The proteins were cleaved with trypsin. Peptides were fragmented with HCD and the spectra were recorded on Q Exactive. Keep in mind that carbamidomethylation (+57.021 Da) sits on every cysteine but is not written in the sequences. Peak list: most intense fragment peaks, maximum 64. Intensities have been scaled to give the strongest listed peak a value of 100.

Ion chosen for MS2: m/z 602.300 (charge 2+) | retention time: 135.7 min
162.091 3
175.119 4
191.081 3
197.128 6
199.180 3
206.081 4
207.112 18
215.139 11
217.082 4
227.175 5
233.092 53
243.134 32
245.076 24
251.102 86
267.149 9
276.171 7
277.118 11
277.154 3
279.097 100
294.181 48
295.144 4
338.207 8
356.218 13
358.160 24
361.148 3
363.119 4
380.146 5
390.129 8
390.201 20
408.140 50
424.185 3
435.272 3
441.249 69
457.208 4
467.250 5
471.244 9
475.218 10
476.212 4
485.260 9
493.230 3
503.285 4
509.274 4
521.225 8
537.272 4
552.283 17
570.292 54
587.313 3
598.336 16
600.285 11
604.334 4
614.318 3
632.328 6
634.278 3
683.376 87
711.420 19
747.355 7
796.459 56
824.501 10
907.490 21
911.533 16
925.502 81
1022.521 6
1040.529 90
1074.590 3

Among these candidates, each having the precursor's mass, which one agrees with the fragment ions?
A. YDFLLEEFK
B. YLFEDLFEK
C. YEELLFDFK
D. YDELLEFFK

D, sequence YDELLEFFK. Ion matches (b and y): 4 for A, 2 for B, 2 for C and 10 for D.

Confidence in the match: 0.99
Peak annotations: 199.180 -> internal LL-CO, 215.139 -> internal EL-CO, 217.082 -> internal DE-CO, 227.175 -> internal LL, 243.134 -> internal EL, 245.076 -> internal DE, 251.102 -> a2+, 267.149 -> internal FF-CO, 276.171 -> y2-H2O+, 277.118 -> internal EF, 277.154 -> y2-NH3+, 279.097 -> b2+, 294.181 -> y2+, 295.144 -> internal FF, 338.207 -> internal ELL-H2O, 356.218 -> internal ELL, 358.160 -> internal DEL, 380.146 -> a3+, 390.129 -> b3-H2O+, 390.201 -> internal LEF, 408.140 -> b3+, 424.185 -> internal EFF, 441.249 -> y3+, 471.244 -> internal DELL, 485.260 -> internal ELLE, 493.230 -> a4+, 503.285 -> internal LLEF, 521.225 -> b4+, 537.272 -> internal LEFF, 552.283 -> y4-H2O+, 570.292 -> y4+, 683.376 -> y5+, 796.459 -> y6+, 907.490 -> y7-H2O+, 925.502 -> y7+, 1022.521 -> y8-H2O+, 1040.529 -> y8+